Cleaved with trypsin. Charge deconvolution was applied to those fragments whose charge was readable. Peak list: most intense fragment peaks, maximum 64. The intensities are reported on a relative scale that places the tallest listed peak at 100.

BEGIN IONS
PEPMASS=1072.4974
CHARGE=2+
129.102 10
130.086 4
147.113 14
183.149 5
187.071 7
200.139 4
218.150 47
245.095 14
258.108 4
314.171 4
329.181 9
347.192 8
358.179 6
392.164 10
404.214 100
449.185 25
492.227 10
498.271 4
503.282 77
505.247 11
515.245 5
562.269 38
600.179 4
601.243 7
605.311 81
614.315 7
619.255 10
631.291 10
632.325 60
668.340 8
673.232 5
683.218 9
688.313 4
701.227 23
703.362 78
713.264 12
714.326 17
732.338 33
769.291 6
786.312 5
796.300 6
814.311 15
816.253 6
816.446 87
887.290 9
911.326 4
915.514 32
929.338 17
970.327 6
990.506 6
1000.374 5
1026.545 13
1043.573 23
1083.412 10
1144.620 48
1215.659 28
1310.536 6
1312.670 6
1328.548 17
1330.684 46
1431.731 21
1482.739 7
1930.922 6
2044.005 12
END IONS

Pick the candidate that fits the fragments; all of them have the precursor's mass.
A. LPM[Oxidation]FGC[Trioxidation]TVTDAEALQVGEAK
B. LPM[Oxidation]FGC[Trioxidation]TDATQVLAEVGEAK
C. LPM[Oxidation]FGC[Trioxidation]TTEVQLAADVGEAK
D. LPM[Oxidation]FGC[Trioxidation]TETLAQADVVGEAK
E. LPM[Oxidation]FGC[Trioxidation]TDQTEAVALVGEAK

Option B.

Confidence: 85%
Runners-up: LP[Oxidation]MFGC[Trioxidation]TDATQVLAEVGEAK (5%)
Peak labels (first sequence): y1-H2O = 129.102, y1-NH3 = 130.086, y1 = 147.113, a2 = 183.149, int. DA = 187.071, y2-H2O = 200.139, y2 = 218.150, int. PM[Oxidation] = 245.095, int. GEA = 258.108, int. LAE = 314.171, y3-H2O = 329.181, y3 = 347.192, b3 = 358.179, int. PM[Oxidation]F = 392.164, y4 = 404.214, int. PM[Oxidation]FG = 449.185, b5-CH4SO = 498.271, y5 = 503.282, b4 = 505.247, b5 = 562.269, int. PM[Oxidation]FGC[Trioxidation] = 600.179, y6-H2O = 614.315, y6 = 632.325, int. PM[Oxidation]FGC[Trioxidation]T = 701.227, y7 = 703.362, b6 = 713.264, a7 = 786.312, b7-H2O = 796.300, b7 = 814.311, y8 = 816.446, b8-H2O = 911.326, y9 = 915.514, b8 = 929.338, b9 = 1000.374, y10-NH3 = 1026.545, y10 = 1043.573, b10-H2O = 1083.412, y11 = 1144.620, y12 = 1215.659, b12-H2O = 1310.536, y13-H2O = 1312.670, b12 = 1328.548, y13 = 1330.684, y14 = 1431.731